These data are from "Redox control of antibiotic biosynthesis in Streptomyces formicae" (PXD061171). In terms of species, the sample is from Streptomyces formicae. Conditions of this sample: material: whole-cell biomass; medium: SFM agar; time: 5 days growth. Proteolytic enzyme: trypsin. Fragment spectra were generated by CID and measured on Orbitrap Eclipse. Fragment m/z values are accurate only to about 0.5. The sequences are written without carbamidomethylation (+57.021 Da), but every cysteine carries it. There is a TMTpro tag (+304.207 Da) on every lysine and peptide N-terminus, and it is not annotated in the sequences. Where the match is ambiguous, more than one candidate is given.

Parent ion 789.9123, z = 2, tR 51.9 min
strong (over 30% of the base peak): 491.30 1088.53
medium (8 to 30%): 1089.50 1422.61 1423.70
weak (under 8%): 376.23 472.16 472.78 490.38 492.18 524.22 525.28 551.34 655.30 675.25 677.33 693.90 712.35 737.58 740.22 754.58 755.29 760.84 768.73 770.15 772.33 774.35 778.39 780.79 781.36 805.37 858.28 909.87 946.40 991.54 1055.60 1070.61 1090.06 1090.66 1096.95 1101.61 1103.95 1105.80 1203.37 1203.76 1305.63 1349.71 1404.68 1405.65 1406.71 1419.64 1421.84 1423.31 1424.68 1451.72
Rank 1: ADPGEQQAFGVR
Assignment confidence: near certain
Mass error: -1.4 ppm; Intensity explained: 64%; Source protein: Oxidoreductase (KY5_6677, A0A291QJS7); Location: 107-118; Protein's organism: Streptomyces formicae; Observed mass: 1577.810 Da; Order not shown by the fragments: P3-E5, Q6-G10, V11-R12
Ion assignments: b(1)+ at 376.23, b(2)+ at 491.30, b(2)+ iso1 at 492.18, b(5)+ at 774.35, prec-H2O++ at 780.79, y(7)+ at 805.37, y(10)+ at 1088.53, y(10)+ iso1 at 1089.50, b(10)+ at 1305.63